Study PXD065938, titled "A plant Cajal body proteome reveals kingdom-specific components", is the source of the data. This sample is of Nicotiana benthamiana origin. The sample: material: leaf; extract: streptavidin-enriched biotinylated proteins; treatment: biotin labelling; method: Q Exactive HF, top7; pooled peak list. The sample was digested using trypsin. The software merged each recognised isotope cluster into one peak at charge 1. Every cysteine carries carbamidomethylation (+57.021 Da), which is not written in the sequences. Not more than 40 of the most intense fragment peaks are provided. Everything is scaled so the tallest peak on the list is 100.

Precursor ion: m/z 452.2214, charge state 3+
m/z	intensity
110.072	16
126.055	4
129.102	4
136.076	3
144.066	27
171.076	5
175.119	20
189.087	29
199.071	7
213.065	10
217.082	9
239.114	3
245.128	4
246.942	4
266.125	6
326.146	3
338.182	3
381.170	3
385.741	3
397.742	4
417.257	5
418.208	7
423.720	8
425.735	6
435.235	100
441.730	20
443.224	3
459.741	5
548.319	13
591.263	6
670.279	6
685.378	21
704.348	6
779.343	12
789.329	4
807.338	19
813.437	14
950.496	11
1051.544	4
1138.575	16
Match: DTSTHQHIPYR [confident, 99%]
Modifications: none; Precursor mass error: -0.1 ppm; Matched intensity: 72%; Precursor neutral mass: 1353.642 Da
Explained peaks:
175.119 → y1
338.182 → y2
435.235 → y3
548.319 → y4
685.378 → y5
813.437 → y6
950.496 → y7
1051.544 → y8
1138.575 → y9
217.082 → b2
670.279 → b6
807.338 → b7
418.208 → y3-17
199.071 → b2-18
789.329 → b7-18
189.087 → a2
779.343 → a7
239.114 → int. TH
266.125 → int. HQ
326.146 → int. STH
110.072 → immonium H
136.076 → immonium Y